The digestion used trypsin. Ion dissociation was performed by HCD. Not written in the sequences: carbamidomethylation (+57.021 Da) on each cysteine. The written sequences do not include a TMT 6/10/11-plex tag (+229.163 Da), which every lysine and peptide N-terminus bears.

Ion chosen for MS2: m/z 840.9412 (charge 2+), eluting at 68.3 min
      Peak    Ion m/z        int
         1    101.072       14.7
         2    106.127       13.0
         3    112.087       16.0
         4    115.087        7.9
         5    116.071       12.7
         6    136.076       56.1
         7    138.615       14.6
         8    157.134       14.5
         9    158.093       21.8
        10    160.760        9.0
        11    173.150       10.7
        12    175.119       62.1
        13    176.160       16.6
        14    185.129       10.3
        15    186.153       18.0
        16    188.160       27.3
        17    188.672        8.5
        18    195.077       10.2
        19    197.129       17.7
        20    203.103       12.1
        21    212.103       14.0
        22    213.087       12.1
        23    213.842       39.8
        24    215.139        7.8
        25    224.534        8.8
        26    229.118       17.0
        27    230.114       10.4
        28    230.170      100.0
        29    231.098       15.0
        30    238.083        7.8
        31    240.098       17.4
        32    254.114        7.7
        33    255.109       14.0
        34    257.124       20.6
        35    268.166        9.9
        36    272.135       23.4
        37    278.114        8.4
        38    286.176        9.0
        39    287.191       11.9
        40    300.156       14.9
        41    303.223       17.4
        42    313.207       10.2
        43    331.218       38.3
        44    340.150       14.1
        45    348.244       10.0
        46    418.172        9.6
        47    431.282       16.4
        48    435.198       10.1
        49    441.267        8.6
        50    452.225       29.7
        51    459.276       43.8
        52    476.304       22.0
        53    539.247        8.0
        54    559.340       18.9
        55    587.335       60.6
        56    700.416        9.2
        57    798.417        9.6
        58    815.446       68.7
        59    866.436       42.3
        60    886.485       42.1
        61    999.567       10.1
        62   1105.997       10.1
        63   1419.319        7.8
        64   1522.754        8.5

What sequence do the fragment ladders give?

The neutral mass calculated from the precursor m/z 840.9412 and charge 2+ is 1679.868 Da.

y series, read from the C-terminus, starting from water plus a proton (19.018):
y1 175.119: +156.101 = R
y3 452.225: +277.106 = a gap (could be N + Y, in either order)
y(n) 866.436: +414.211 = a gap, not read here
Between the last y ion and the whole peptide (MH+): 814.44 = a gap, not read here

For the b series, read from the N-terminus and start from a proton (1.007):
b1 331.218: +330.211 = T with the terminal +229.16
b2 459.276: +128.058 = Q
b3 587.335: +128.059 = Q
b4 700.416: +113.081 = L/I
b5 815.446: +115.030 = D
b6 886.485: +71.039 = A
b7 999.567: +113.082 = L/I

Joining the ladders at b 999.567 and y 452.225: 230.09 = a gap (could be E + T, or M + V, in either order)

These singly charged ions give only part of the sequence: TQQLDAL[230.09 Da][277.106 Da]R. Any L could be I.

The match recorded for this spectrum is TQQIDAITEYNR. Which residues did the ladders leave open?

The gap of 230.09 is TE, calculated 230.090.
The gap of 277.106 is YN, calculated 277.106.
The peptide's calculated mass is 1679.868 Da.

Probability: 0.99
Assigned peaks: imm(Q) (101.072), imm(R-NH3) (112.087), imm(Y) (136.076), internal-AI-CO (157.134), y1-NH3 (158.093), y1 (175.119), internal-AI (185.129), internal-IT-H2O (197.129), internal-TE-CO (203.103), internal-TE-H2O (213.087), internal-IT (215.139), internal-ID (229.118), cleaved tag (230.170), internal-TE (231.098), internal-QQ (257.124), internal-AIT-H2O (268.166), y2-NH3 (272.135), internal-YN (278.114), internal-AIT (286.176), internal-IDA (300.156), a1 (303.223), b1 (331.218), a2 (431.282), y3-NH3 (435.198), b2-H2O (441.267), y3 (452.225), b2 (459.276), a3 (559.340), b3 (587.335), b4 (700.416), b5-NH3 (798.417), b5 (815.446), y7 (866.436), b6 (886.485), b7 (999.567)